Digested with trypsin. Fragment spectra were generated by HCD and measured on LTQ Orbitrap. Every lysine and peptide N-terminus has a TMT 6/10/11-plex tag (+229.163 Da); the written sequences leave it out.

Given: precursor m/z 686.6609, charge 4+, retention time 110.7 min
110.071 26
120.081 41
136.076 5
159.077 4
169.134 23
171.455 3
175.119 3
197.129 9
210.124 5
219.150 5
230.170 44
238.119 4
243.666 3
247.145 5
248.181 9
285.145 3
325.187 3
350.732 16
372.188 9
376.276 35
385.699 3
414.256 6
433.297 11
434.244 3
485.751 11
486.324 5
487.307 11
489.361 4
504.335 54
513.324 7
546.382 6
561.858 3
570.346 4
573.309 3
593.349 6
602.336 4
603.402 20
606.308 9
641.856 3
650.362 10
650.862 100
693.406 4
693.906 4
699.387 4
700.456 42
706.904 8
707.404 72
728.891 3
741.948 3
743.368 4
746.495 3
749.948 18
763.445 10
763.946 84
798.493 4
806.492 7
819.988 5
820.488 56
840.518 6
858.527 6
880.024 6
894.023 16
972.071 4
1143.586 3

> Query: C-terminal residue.
K (lysine).

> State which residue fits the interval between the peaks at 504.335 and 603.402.
The spacing comes out at 99.067. That corresponds to valine (V), residue mass 99.068.

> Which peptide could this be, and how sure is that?
PSVGEEKDIIIFVGTPVQK
Estimated probability: 0.99

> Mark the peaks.
Imm-F (120.08), internal GT (159.08), internal PV-28 (169.13), internal PV (197.13), internal FV-28 (219.15), cleaved tag (230.17), internal FV (247.15), internal PVQ (325.19), y4^2 (350.73), y1 (376.28), b2 (414.26), y2-18 (486.32), y2-17 (487.31), y2 (504.34), b3 (513.32), b4 (570.35), b7^2 (593.35), internal EKD (602.34), y3 (603.40), b8-18^2 (641.86), b8^2 (650.86), b5 (699.39), y4 (700.46), b9^2 (707.40), b10^2 (763.95), b11^2 (820.49), y6-18 (840.52), y6 (858.53), b12^2 (894.02), b14^2 (972.07)

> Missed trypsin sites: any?
1, C-terminal to K7.

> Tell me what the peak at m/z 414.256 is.
At m/z 414.256 the ion is b2, which denotes the first 2 residues (PS), charge 1+.

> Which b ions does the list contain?
b2, b3, b4, b5, b7, b8, b9, b10, b11, b12 and b14.

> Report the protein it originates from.
Proliferation marker protein Ki-67 (MKI67, P46013), residues 1301 to 1319.